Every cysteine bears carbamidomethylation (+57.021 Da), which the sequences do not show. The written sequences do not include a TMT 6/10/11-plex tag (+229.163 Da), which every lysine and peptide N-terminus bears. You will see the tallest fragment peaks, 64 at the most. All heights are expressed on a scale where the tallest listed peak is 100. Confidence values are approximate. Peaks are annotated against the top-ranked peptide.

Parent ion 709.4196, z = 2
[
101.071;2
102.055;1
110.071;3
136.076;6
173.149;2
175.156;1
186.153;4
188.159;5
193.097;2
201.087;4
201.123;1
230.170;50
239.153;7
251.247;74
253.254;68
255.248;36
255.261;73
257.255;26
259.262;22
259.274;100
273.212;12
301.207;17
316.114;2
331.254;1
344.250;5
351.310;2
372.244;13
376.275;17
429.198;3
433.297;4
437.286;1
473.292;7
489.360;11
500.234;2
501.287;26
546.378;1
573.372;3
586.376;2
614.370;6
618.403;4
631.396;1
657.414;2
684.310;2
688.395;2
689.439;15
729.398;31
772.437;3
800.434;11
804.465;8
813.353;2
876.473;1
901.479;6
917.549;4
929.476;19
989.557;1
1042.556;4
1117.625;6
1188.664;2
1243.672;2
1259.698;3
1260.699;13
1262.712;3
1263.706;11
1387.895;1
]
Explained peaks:
102.055 → imm. E
230.170 → tag ion
273.212 → a1
301.207 → b1
316.114 → int DAE
344.250 → a2
372.244 → b2
376.275 → y1
429.198 → int AEID
473.292 → a3
489.360 → y2
501.287 → b3
586.376 → a4
614.370 → b4
618.403 → y3
689.439 → y4
729.398 → b5
772.437 → a6
800.434 → b6
804.465 → y5
901.479 → a7
917.549 → y6
929.476 → b7
1042.556 → b8
1117.625 → y8
Likeliest peptide: AAEIDAEIK
Estimated confidence: 99%
Mods: only the fixed ones
Elemental formula: C57[13C]8H110N12[15N]2O20
Theoretical neutral mass: 1416.8230 Da
Precursor mass error: +1.2 ppm
Intensity explained: 36%
Bond coverage: 8 of 8
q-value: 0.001
Species: Mytilus galloprovincialis

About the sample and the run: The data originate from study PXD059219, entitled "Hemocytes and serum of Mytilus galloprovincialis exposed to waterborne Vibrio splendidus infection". Organism: Mytilus galloprovincialis. Experimental condition: run type: fraction series; material: hemocytes; tmt mix: 5 control and 5 Vibrio splendidus infected pools; fraction: high pH fraction 3. Enzyme used for proteolysis: trypsin. Spectra were acquired on LTQ Orbitrap Elite.